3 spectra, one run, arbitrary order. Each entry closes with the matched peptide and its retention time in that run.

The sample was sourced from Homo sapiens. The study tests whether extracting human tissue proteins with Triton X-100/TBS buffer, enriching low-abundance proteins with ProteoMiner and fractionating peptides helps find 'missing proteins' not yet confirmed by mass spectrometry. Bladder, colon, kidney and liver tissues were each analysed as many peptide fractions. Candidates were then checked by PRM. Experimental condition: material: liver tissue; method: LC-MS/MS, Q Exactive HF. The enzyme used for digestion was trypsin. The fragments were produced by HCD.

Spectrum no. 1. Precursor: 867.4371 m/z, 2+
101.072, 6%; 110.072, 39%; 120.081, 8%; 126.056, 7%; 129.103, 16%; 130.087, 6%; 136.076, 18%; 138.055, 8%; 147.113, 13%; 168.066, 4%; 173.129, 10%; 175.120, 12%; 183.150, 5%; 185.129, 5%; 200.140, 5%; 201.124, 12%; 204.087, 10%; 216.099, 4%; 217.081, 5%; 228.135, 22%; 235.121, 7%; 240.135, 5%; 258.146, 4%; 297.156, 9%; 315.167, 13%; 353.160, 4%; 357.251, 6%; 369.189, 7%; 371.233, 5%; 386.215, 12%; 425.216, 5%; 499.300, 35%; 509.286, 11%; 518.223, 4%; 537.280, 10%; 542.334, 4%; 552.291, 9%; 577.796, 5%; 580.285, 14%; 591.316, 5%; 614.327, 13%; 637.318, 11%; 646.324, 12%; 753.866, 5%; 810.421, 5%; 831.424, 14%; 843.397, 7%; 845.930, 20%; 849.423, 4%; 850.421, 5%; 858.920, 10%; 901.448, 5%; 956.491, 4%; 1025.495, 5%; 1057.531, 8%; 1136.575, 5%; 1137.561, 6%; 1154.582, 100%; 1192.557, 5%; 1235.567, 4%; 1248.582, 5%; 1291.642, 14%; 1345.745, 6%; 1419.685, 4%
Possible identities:
1. (carb)-ALSQHPTLNDDLPNR - 90%
Fragment matches: 101.07 -> imm(Q); 110.07 -> imm(H); 173.13 -> int(LS-CO); 175.12 -> y(1); 200.14 -> a(2); 201.12 -> int(LS); 216.10 -> int(SQ); 228.14 -> b(2); 235.12 -> int(HP); 297.16 -> b(3)-H2O; 315.17 -> b(3); 353.16 -> int(SQH); 369.19 -> y(3)-NH3; 386.22 -> y(3); 425.22 -> b(4)-H2O; 499.30 -> y(4); 552.29 -> a(5); 577.80 -> y(10)^2; 580.29 -> b(5); 614.33 -> y(5); 637.32 -> y(11)-H2O^2; 646.32 -> y(11)^2; 753.87 -> y(13)^2; 843.40 -> y(7); 858.92 -> precursor-NH3^2; 1057.53 -> y(9); 1136.58 -> y(10)-H2O; 1137.56 -> y(10)-NH3; 1154.58 -> y(10); 1235.57 -> b(11); 1291.64 -> y(11)
Recorded at 45.9 min

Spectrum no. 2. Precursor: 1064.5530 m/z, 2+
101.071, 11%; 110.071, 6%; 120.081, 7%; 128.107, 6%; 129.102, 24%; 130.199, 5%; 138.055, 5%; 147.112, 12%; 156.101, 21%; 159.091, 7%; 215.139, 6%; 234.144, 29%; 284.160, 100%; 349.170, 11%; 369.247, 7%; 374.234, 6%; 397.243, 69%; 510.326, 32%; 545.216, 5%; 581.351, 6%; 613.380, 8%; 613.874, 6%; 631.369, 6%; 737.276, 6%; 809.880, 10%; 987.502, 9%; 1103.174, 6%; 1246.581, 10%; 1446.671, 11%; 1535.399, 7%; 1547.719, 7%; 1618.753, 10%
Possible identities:
1. (ac)-IQIIATSLC(cam)HTDATVIDSK - 99%
Fragment matches: 101.07 -> imm(Q); 110.07 -> imm(H); 128.11 -> a(1); 129.10 -> y(1)-H2O; 147.11 -> y(1); 156.10 -> b(1); 234.14 -> y(2); 284.16 -> b(2); 349.17 -> y(3); 369.25 -> a(3); 397.24 -> b(3); 510.33 -> b(4); 809.88 -> y(15)^2; 1246.58 -> y(11); 1446.67 -> y(13); 1547.72 -> y(14); 1618.75 -> y(15)
Recorded at 100.0 min

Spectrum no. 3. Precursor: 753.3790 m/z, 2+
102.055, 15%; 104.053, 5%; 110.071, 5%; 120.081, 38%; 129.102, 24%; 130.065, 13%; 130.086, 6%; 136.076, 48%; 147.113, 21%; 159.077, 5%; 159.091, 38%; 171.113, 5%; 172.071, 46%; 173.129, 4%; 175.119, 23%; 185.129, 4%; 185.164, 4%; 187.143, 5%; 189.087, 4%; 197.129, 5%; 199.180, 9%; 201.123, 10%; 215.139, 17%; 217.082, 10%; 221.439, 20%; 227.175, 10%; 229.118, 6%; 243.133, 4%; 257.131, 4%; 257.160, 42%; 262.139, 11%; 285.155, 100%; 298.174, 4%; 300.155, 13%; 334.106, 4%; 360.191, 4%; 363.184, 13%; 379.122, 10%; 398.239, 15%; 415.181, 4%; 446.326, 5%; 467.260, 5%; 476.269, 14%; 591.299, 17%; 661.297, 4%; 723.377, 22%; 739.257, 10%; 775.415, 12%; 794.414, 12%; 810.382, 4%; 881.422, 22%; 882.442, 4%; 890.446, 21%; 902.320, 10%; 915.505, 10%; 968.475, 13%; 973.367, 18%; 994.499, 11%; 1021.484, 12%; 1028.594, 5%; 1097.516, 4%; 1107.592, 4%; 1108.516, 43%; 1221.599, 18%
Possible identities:
1. (carb)-GALLSMDALDLTDK - 99%
Fragment matches: 104.05 -> imm(M); 129.10 -> y(1)-H2O; 130.09 -> y(1)-NH3; 147.11 -> y(1); 172.07 -> b(2); 173.13 -> int(LS-CO); 185.13 -> int(AL); 187.14 -> int(LT-CO); 189.09 -> int(TD-CO); 197.13 -> int(LT-H2O); 199.18 -> int(LL-CO); 201.12 -> int(LS); 215.14 -> int(LT); 217.08 -> int(TD); 227.18 -> int(LL); 229.12 -> int(LD); 257.16 -> a(3); 262.14 -> y(2); 285.16 -> b(3); 300.16 -> int(DAL); 334.11 -> int(SMD); 363.18 -> y(3); 398.24 -> b(4); 415.18 -> int(DALD); 467.26 -> b(5)-H2O; 476.27 -> y(4); 591.30 -> y(5); 775.42 -> y(7); 890.45 -> y(8); 1021.48 -> y(9); 1108.52 -> y(10); 1221.60 -> y(11)
Recorded at 93.9 min